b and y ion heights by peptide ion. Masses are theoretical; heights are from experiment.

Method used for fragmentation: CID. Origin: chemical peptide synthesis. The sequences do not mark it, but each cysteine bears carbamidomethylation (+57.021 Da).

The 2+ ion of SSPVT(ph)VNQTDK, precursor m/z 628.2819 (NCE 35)
<pre>
541.250[100] "y9(2+)"
605.289[31] "y5"
492.724[14] "y8(2+)"
885.371[6] "y7"
651.275[4] "b6"
371.193[3] "b4"
704.357[3] "y6"
491.246[2] "y4"
584.766[2] "y10(2+)"
1081.493[2] "y9"
363.187[1] "y3"
984.440[1] "y8"
1109.451[1] "b10"
</pre>

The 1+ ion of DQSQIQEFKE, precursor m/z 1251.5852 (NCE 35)
<pre>
1136.558[100] "y9"
976.437[48] "b8"
1008.500[38] "y8"
829.369[35] "b7"
793.409[33] "y6"
680.325[27] "y5"
572.267[23] "b5"
1104.532[19] "b9"
552.266[11] "y4"
700.326[10] "b6"
921.468[9] "y7"
423.224[7] "y3"
459.183[6] "b4"
</pre>

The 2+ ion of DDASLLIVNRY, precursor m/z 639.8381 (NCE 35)
<pre>
549.301[100] "b10(2+)"
551.294[43] "y4"
664.378[32] "y5"
452.225[30] "y3"
728.383[27] "b7"
615.298[26] "b6"
777.462[22] "y6"
827.451[18] "b8"
1097.595[17] "b10"
502.214[8] "b5"
338.182[4] "y2"
890.546[4] "y7"
389.130[3] "b4"
977.578[3] "y8"
302.098[2] "b3"
524.811[2] "y9(2+)"
941.494[2] "b9"
182.081[1] "y1"
</pre>

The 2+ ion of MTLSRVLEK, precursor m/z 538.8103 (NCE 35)
<pre>
930.508[100] "b8"
801.465[71] "b7"
844.525[62] "y7"
473.290[48] "y8(2+)"
731.441[42] "y6"
422.766[39] "y7(2+)"
945.573[26] "y8"
688.381[19] "b6"
276.155[15] "y2"
233.095[13] "b2"
589.313[13] "b5"
389.239[11] "y3"
644.409[10] "y5"
488.308[9] "y4"
465.758[2] "b8(2+)"
346.180[1] "b3"
366.224[1] "y6(2+)"
401.236[1] "b7(2+)"
433.212[1] "b4"
</pre>

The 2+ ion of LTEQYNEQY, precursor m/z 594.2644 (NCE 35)
<pre>
635.304[100] "b5"
1006.448[98] "b8"
553.225[91] "y4"
749.346[51] "b6"
472.240[39] "b4"
439.182[37] "y3"
182.081[33] "y1"
878.389[28] "b7"
716.289[27] "y5"
310.140[19] "y2"
844.347[7] "y6"
344.182[4] "b3"
215.139[1] "b2"
973.390[1] "y7"
</pre>

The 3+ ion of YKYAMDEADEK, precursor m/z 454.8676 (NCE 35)
<pre>
544.224[100] "b9(2+)"
706.289[86] "y6"
591.262[75] "y5"
386.670[70] "b6(2+)"
276.155[66] "y2"
462.219[58] "y4"
391.182[54] "y3"
536.219[42] "y9(2+)"
419.168[39] "y7(2+)"
600.266[36] "y10(2+)"
657.307[33] "b5"
353.648[30] "y6(2+)"
329.157[29] "b5(2+)"
292.166[28] "b2"
526.266[24] "b4"
772.333[15] "b6"
608.745[8] "b10(2+)"
147.113[7] "y1"
486.710[6] "b8(2+)"
837.329[6] "y7"
296.135[5] "y5(2+)"
231.613[4] "y4(2+)"
263.637[4] "b4(2+)"
901.376[4] "b7"
228.118[2] "b3(2+)"
</pre>

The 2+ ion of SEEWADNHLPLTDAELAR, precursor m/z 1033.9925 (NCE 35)
<pre>
985.531[100] "y9"
1082.454[45] "b9"
1098.615[21] "y10"
969.370[17] "b8"
559.320[14] "y5"
861.434[11] "y15(2+)"
1349.717[9] "y12"
1508.665[9] "b13"
1235.674[8] "y11"
925.955[7] "y16(2+)"
1464.744[5] "y13"
775.394[4] "y7"
674.347[3] "y6"
675.362[3] "y12(2+)"
718.268[2] "b6"
768.394[2] "y14(2+)"
888.479[2] "y8"
1292.591[2] "b11"
1535.781[2] "y14"
1708.745[2] "b15"
1892.866[2] "b17"
359.240[1] "y3"
532.204[1] "b4"
603.241[1] "b5"
</pre>

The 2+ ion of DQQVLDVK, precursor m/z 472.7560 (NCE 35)
<pre>
701.419[100] "y6"
246.181[53] "y2"
573.361[53] "y5"
244.093[46] "b2"
361.208[46] "y3"
372.151[35] "b3"
699.331[27] "b6"
584.304[24] "b5"
798.399[14] "b7"
147.113[8] "y1"
415.243[4] "y7(2+)"
351.213[1] "y6(2+)"
</pre>

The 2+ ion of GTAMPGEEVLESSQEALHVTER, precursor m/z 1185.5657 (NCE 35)
<pre>
1256.623[100] "y11"
641.337[93] "y5"
754.421[59] "y6"
1385.666[56] "y12"
1498.750[56] "y13"
825.458[48] "y7"
1169.591[41] "y10"
504.278[33] "y4"
405.209[30] "y3"
954.500[30] "y8"
1082.559[22] "y9"
1114.509[19] "b11"
1597.818[19] "y14"
956.966[15] "y17(2+)"
1726.861[15] "y15"
872.382[11] "b9"
985.466[11] "b10"
1071.013[11] "y19(2+)"
1729.795[11] "b17"
1866.854[11] "b18"
1965.922[11] "b19"
928.455[7] "y16(2+)"
983.465[7] "b19(2+)"
1098.510[7] "b21(2+)"
1616.711[7] "b16"
644.271[4] "b7"
773.313[4] "b8"
799.413[4] "y14(2+)"
863.934[4] "y15(2+)"
1545.674[4] "b15"
1912.925[4] "y17"
</pre>

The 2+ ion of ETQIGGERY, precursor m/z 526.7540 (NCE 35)
<pre>
581.268[100] "y5"
694.352[24] "y6"
338.182[11] "y2"
472.240[8] "b4"
411.709[7] "y7(2+)"
436.217[7] "b8(2+)"
359.156[5] "b3"
467.225[5] "y3"
822.410[4] "y7"
182.081[3] "y1"
871.427[2] "b8"
462.233[1] "y8(2+)"
</pre>